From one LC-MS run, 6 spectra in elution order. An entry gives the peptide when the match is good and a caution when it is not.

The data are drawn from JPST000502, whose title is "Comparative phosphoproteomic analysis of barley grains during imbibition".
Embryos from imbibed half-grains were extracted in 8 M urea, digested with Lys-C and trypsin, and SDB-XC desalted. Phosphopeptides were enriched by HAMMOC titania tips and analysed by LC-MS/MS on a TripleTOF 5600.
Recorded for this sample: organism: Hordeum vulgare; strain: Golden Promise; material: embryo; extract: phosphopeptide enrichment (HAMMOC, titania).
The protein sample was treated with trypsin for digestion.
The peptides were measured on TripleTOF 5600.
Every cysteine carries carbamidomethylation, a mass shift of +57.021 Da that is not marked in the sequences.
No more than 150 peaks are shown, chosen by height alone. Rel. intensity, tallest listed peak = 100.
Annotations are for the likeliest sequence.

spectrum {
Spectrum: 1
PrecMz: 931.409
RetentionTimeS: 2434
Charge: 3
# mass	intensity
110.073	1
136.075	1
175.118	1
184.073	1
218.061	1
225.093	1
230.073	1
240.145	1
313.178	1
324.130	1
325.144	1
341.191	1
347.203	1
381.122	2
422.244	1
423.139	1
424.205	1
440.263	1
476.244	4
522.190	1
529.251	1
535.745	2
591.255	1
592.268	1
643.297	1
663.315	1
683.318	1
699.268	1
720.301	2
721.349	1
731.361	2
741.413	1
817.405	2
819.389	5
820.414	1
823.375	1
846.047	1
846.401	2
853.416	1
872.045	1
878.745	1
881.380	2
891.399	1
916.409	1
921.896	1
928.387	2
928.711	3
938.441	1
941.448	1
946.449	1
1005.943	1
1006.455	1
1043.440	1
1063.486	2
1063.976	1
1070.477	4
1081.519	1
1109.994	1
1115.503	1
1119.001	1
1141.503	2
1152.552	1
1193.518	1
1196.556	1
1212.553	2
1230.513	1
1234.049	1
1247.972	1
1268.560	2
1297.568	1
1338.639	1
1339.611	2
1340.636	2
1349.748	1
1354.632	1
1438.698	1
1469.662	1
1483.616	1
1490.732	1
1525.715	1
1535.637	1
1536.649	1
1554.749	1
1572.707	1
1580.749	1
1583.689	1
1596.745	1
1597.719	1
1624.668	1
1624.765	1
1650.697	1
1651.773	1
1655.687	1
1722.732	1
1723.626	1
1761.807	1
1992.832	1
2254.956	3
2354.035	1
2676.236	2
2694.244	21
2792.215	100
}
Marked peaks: y1 +R (175.118), y3 +TA (347.203), y4 +E (476.244), y6 +ED (720.301), y7 +V (819.389), y9 +HN (1070.477), y9²⁺ (535.745), y10 +A (1141.503), y11 +A (1212.553), y12 +Q (1340.636), y13 +E (1469.662), y14 +N (1583.689), y17²⁺ +ARA (941.448), y18²⁺ +E (1005.943), y19²⁺ +D (1063.486), y20 +E (2254.956), y21 +V (2354.035), y22²⁺ +L (1234.049), b16 (1722.732), y8-NH3 (916.409), y20-H2O²⁺ (1119.001), y23-H3PO4²⁺ (1268.560), b13-H3PO4 (1354.632), b16-H3PO4 (1624.765), b17-H3PO4 (1761.807), b17-NH3²⁺ (921.896), b18-H3PO4²⁺ (938.441), b21-H3PO4²⁺ (1109.994), precursor (2792.215), H immonium (110.073)
Proposed peptide: TGS(+79.97)LVEDEARANEQAAHNVEDETAR
Assignment confidence: tentative
Alternatives: T(+79.97)GSLVEDEARANEQAAHNVEDETAR, speculative
Too few site-determining ions to place the modification firmly.

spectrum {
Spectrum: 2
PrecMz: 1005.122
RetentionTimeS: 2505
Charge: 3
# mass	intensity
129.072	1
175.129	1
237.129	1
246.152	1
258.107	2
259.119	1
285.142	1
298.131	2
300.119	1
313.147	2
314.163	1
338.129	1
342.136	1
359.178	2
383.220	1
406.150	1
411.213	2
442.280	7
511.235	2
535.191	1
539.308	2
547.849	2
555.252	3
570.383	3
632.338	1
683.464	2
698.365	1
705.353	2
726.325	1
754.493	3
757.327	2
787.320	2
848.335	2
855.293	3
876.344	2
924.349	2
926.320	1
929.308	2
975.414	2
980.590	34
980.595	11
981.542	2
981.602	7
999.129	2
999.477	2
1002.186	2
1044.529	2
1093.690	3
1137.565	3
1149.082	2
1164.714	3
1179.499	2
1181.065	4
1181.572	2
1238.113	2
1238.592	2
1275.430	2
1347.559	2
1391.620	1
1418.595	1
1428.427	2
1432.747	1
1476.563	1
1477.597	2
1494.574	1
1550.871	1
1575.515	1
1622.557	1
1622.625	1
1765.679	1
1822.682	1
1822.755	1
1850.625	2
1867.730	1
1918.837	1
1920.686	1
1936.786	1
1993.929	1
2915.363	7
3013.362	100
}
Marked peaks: y4 (442.280), y5 +K (570.383), y6 +I (683.464), y7 +A (754.493), y9 +PE (980.590), y10 +I (1093.690), y11 +A (1164.714), y14 +EQE (1550.871), y19²⁺ (1044.529), y21²⁺ +DA (1137.565), y22²⁺ +S (1181.065), y23²⁺ +N (1238.113), b8 (855.293), b9 +A (926.320), b12 +M(+15.99)SD (1275.430), b18 (1920.686), b26²⁺ (1391.620), y22-CH4SO²⁺ (1149.082), b4-H3PO4 (313.147), b6-H3PO4 (555.252), b8-H3PO4 (757.327), b15-H3PO4 (1494.574), b15-NH3 (1575.515), b16-H3PO4 (1622.625), b18-H3PO4 (1822.682), precursor-H2O³⁺ (999.129), precursor (3013.362), y9 M+1 (981.602), y22²⁺ M+1 (1181.572)
Proposed peptide: VGSS(+79.97)QNSDAM(+15.99)SDSTEQEAIPEAIKPIGR
Assignment confidence: tentative
Alternatives: VGS(+79.97)SQNSDAM(+15.99)SDSTEQEAIPEAIKPIGR, tentative
Too few site-determining ions to place the modification firmly.

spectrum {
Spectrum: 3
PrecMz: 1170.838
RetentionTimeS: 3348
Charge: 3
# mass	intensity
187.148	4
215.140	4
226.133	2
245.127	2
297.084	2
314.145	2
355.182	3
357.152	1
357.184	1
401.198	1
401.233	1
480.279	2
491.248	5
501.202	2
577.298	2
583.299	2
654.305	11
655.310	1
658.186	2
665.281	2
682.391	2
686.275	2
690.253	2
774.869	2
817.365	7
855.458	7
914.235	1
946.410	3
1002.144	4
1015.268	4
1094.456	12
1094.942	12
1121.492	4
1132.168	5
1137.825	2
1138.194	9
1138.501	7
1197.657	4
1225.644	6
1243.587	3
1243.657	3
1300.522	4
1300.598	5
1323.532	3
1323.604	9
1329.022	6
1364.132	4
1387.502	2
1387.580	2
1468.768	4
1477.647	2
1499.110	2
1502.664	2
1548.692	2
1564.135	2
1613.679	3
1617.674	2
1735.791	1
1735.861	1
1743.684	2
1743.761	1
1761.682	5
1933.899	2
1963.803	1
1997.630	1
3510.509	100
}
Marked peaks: y5 (491.248), y6 +Y (654.305), y7 +Y (817.365), y8 +E (946.410), y14 (1617.674), y16 +GS (1761.682), y22²⁺ (1094.456), y29²⁺ (1499.110), b2 +TL (215.140), b4 +AD (401.198), b8 (855.458), b12 (1323.604), b15 +PGA (1548.692), b15²⁺ (774.869), y16-H2O (1743.684), b12-H3PO4 (1225.644), b24-H3PO4²⁺ (1121.492), precursor-H3PO4³⁺ (1138.194), y6 M+1 (655.310)
Proposed peptide: TLADINRAPS(+79.97)GFPGAGGSGSDSDEPQEYYTGGEK
Assignment confidence: good
Matched intensity: 29%
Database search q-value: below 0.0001
Order taken from the database: T1-L2, A3-D4, N6-A8, P9-F12, P13-A15, G16-S18, G19-S20, D21-Q26, T30-K34

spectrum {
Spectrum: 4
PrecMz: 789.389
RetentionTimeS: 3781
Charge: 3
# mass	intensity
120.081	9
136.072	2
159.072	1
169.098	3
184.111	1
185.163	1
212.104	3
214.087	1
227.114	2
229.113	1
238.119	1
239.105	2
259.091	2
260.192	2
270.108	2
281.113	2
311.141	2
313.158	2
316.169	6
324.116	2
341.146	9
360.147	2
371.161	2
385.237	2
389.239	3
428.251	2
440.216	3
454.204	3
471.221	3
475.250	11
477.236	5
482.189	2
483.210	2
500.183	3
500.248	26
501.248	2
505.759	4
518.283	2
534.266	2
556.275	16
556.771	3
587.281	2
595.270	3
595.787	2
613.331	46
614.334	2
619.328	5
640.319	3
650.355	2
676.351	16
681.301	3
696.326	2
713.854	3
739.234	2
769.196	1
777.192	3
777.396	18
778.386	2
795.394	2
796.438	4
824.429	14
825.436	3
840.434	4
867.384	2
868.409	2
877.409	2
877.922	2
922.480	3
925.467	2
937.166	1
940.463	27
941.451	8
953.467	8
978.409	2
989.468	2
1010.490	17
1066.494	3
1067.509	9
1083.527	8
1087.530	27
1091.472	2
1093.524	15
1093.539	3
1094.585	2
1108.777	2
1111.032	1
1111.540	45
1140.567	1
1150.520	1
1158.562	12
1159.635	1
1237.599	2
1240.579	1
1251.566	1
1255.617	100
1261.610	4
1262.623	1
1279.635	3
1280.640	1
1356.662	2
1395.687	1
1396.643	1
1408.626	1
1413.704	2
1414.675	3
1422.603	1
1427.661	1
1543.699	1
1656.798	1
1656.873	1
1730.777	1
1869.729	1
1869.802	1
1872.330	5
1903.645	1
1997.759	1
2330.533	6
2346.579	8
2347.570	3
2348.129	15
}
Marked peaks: y2 +LK (260.192), y3 +E (389.239), y4 +E (518.283), y5 +T (619.328), y6 +G (676.351), y7 +T (777.396), y8 +Y (940.463), y9 +F (1087.530), y10 +A (1158.562), y11 +P (1255.617), y12 +T (1356.662), y13 +G (1413.704), y15 +NE (1656.798), y16²⁺ +P (877.409), b4 (500.248), b5 +L (613.331), b7 +PN (824.429), b8 +E (953.467), b8²⁺ (477.236), b9 +G (1010.490), b9²⁺ (505.759), b10 +T (1111.540), b10²⁺ (556.275), b12 +PA (1279.635), b12²⁺ (640.319), b13²⁺ +F (713.854), b14²⁺ +Y (795.394), b18²⁺ (989.468), y10-H2O (1140.567), y11-H2O (1237.599), y13-H2O (1395.687), y13-NH3 (1396.643), y16-H2O²⁺ (868.409), b3-H2O²⁺ (184.111), b4-NH3 (483.210), b10-H2O (1093.524), b11-H2O²⁺ (595.787), b12-H2O (1261.610), b16-NH3 (1730.777), internal-PA (169.098), internal-PN (212.104), internal-EE (259.091), internal-FY (311.141), internal-PNE (341.146), internal-DLPN (440.216), F immonium (120.081), b4 M+1 (501.248), b10²⁺ M+1 (556.771), b5 M+1 (614.334), b7 M+1 (825.436), b12-H2O M+1 (1262.623), b12 M+1 (1280.640)
Proposed peptide: RDLDLPNEGTPAFYTGTEELK
Assignment confidence: firm
Matched intensity: 73%
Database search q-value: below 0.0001
Order taken from the database: R1-D4, L20-K21

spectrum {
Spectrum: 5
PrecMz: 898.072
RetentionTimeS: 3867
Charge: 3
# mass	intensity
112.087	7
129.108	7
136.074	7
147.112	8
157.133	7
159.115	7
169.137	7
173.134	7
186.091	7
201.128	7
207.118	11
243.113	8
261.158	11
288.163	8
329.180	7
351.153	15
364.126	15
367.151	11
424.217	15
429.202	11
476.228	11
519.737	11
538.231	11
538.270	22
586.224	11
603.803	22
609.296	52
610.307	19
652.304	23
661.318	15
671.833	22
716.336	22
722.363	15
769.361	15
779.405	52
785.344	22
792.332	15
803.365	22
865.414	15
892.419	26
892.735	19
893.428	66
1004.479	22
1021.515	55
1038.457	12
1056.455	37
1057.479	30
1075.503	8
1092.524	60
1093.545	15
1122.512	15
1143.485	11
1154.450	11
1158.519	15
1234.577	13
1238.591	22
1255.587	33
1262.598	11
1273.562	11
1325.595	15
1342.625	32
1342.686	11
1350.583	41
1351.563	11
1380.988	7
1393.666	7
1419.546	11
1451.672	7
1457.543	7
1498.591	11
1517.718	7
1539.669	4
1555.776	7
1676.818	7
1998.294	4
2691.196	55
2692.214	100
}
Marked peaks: y1 +K (147.112), y2 +N (261.158), y3 +Y (424.217), y4 +N (538.270), y5 +A (609.296), y7 +GL (779.405), y9 +QN (1021.515), y10 +A (1092.524), y11 +Y (1255.587), y12 +S (1342.625), y12²⁺ (671.833), b7 (716.336), b8 +S (803.365), b11 +PSS(+79.97) (1154.450), b13 +PV (1350.583), b24²⁺ (1273.562), y9-NH3 (1004.479), y10-NH3 (1075.503), y11-NH3 (1238.591), y12-NH3 (1325.595), b8-H2O (785.344), b11-H3PO4 (1056.455), precursor-H3PO4³⁺ (865.414), precursor (2692.214), internal-S(+79.97)PV (364.126), Y immonium (136.074)
Proposed peptide: SLSFGHSSPSS(+79.97)PVSYAQNGLANYNK
Assignment confidence: fair
Alternatives: SLSFGHSSPS(+79.97)SPVSYAQNGLANYNK, speculative
Too few site-determining ions to place the modification firmly.

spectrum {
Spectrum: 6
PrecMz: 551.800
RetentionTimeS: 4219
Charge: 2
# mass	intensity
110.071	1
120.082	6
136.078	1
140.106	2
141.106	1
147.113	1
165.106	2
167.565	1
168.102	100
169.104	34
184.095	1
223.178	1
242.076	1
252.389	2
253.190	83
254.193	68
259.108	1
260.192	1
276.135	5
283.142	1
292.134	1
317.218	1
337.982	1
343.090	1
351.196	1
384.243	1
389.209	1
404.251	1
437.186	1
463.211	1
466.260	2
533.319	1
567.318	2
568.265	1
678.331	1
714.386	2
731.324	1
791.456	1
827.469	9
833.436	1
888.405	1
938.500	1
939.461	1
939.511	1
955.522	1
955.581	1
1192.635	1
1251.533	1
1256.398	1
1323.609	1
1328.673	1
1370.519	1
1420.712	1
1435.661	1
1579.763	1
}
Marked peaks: y1 +K (147.113), y3 +GI (317.218), y4 +S (404.251), y5 +Y (567.318), y6 +F (714.386), y7 +I (827.469), y8 +Q (955.522), b2 +FQ (276.135), y8-NH3 (938.500), b2-NH3 (259.108), b8-NH3 (939.461), F immonium (120.082), Y immonium (136.078), y8-NH3 M+1 (939.511)
Proposed peptide: FQIFYSGIK
Assignment confidence: good
Matched intensity: 9%
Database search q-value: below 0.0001
Order taken from the database: G7-I8